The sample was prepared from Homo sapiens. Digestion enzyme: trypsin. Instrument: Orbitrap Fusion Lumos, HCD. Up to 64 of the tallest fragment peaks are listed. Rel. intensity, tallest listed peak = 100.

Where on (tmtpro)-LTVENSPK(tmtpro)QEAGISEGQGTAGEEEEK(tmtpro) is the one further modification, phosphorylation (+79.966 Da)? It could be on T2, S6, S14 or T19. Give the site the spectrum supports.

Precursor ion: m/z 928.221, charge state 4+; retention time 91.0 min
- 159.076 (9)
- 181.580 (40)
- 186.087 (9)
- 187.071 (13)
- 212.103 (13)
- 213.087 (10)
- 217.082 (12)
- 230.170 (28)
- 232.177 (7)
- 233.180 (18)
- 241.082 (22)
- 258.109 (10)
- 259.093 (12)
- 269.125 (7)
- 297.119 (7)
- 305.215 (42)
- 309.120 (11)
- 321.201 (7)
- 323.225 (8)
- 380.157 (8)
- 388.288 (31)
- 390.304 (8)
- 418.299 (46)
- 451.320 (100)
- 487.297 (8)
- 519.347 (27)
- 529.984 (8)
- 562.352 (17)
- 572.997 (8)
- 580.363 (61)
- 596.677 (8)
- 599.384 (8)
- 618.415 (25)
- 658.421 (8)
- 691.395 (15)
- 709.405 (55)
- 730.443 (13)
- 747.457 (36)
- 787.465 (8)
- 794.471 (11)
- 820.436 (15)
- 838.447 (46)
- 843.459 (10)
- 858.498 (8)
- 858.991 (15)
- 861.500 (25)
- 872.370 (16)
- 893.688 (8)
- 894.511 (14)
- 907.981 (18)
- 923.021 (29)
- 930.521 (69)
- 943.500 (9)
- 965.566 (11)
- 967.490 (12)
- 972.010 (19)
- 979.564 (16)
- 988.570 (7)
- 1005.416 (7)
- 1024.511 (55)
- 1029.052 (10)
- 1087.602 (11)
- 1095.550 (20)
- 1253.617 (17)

The modification lies on S6, hence (tmtpro)-LTVENS(ph)PK(tmtpro)QEAGISEGQGTAGEEEEK(tmtpro). Modification at S6 explains b2 at 519.347, b4 at 747.457 and b5 at 861.500; modification at T2 does not. S6, not S14, is consistent with b9^2 at 843.459, b10^2 at 907.981 and b12^2 at 972.010. The observation of b10^2 at 907.981, b12^2 at 972.010 and y9 at 1253.617 is consistent with S6 and inconsistent with T19.

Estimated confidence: secure, 99%
Fragment ions:
451.320,y1
580.363,y2
709.405,y3
838.447,y4
967.490,y5
1024.511,y6
1095.550,y7
1253.617,y9
418.299,b1
519.347,b2
618.415,b3
747.457,b4
861.500,b5
843.459,b9^2
907.981,b10^2
943.500,b11^2
972.010,b12^2
562.352,y2-H2O
691.395,y3-H2O
820.436,y4-H2O
930.521,b6-H3PO4
730.443,b8-H3PO4^2
794.471,b9-H3PO4^2
858.991,b10-H3PO4^2
894.511,b11-H3PO4^2
923.021,b12-H3PO4^2
979.564,b13-H3PO4^2
1087.602,b15-H3PO4^2
390.304,a1
159.076,int(GT)
186.087,int(GQ)
187.071,int(EG)
217.082,int(SE)
241.082,int(EE-H2O)
258.109,int(QE)
259.093,int(EE)
658.421,int(PK(tmtpro)Q)
787.465,int(PK(tmtpro)QE)
858.498,int(PK(tmtpro)QEA)
305.215,cleaved tag